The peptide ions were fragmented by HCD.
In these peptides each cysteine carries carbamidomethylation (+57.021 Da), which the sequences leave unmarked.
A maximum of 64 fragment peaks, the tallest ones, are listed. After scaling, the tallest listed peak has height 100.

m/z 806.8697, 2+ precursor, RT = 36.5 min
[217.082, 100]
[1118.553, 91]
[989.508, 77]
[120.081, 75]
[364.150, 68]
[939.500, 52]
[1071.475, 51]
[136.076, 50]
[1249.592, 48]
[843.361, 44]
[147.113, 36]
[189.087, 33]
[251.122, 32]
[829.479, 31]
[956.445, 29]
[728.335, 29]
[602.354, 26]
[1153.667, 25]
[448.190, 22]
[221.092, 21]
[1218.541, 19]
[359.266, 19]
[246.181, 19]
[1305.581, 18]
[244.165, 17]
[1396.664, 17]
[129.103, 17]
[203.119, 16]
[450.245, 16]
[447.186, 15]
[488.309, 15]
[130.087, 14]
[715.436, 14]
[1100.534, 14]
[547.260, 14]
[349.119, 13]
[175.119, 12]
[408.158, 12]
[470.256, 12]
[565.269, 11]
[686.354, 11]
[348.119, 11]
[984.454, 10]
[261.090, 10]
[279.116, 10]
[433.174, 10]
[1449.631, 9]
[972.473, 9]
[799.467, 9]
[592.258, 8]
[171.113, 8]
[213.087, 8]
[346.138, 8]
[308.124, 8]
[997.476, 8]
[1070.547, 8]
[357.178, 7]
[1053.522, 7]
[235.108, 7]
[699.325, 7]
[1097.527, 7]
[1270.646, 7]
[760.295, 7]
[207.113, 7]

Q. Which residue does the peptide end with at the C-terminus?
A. Lysine, symbol K.

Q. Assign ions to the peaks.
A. 120.08 = immonium F, 129.10 = y1-H2O, 130.09 = y1-NH3, 147.11 = y1, 189.09 = a2, 217.08 = b2, 246.18 = y2, 251.12 = internal-FM-CO, 261.09 = internal-ME, 279.12 = internal-FM, 346.14 = b3-H2O, 357.18 = internal-LNE, 359.27 = y3, 364.15 = b3, 408.16 = internal-EFM, 488.31 = y4, 602.35 = y5, 715.44 = y6, 829.48 = y7, 989.51 = y8, 1100.53 = y9-H2O, 1118.55 = y9, 1249.59 = y10, 1396.66 = y11

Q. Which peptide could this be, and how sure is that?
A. SEFMECNLNELVK [firm, 99%]

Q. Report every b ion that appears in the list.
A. b2 and b3.